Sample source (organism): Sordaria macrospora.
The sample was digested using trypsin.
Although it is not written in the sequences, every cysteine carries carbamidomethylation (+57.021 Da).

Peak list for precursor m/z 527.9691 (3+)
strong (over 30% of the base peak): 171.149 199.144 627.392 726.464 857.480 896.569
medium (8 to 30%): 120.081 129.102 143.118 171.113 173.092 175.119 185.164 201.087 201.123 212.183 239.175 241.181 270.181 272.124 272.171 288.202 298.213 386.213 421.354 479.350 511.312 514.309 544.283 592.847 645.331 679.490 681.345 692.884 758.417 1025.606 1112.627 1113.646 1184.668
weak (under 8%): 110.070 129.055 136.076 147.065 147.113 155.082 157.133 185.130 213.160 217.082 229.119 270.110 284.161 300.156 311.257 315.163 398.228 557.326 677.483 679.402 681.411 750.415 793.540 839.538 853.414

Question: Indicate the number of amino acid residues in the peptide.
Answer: Length: 15 residues.

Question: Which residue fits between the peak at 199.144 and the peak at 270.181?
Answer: That is a gap of 71.037, so it matches alanine (A) (residue mass 71.037).

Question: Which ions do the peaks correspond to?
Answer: 175.119: y1; 272.171: y2; 386.213: y3; 514.309: y4; 627.392: y5; 726.464: y6; 839.538: y7; 896.569: y8; 1025.606: y9; 1112.627: y10; 199.144: b2; 270.181: b3; 171.149: a2; 272.124: internal-AEA; 300.156: internal-VAE

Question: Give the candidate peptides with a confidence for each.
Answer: VVAEASEGLVLKNPR (confidence 99%)

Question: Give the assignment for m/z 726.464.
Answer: m/z 726.464 is identified as y6, representing the last 6 residues (VLKNPR), charge 1+.